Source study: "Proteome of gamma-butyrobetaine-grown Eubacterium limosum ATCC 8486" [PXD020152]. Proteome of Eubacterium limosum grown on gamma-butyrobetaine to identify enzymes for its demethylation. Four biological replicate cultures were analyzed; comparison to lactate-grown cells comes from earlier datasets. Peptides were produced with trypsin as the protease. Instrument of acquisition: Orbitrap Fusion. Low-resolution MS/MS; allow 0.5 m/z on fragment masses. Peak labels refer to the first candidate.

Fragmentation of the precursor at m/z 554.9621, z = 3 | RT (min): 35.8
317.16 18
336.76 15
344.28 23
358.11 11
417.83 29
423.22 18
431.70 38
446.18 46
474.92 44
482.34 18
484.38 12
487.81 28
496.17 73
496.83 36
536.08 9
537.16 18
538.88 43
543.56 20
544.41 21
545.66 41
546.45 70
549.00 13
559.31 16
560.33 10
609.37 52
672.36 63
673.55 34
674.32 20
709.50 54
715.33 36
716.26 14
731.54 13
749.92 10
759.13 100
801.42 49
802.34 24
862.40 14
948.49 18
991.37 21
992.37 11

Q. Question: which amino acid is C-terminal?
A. Lysine, K.

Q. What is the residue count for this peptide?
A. Its length is 14 residues.

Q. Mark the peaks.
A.
y_3 +AVK 317.16
y_4 +E 446.18
y_5 +L 559.31
y_6 +I 672.36
y_6++ 336.76
y_7 +E 801.42
y_8 +F 948.49
y_8++ 474.92
y_12++ 731.54
b_6 715.33
b_6++ 358.11
b_7 +F 862.40
b_7++ 431.70
b_8 +E 991.37
b_8++ 496.17
b_10++ +IL 609.37
b_12++ +EA 709.50
b_13++ +V 759.13
b_13-H2O++ 749.92
precursor-H2O+++ 549.00
y_6 isotope 673.55
b_6 isotope 716.26
y_7 isotope 802.34
b_8 isotope 992.37

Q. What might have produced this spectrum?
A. SNDREIFEILEAVK (0.99)

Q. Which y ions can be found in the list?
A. y3, y4, y5, y6, y7, y8 and y12.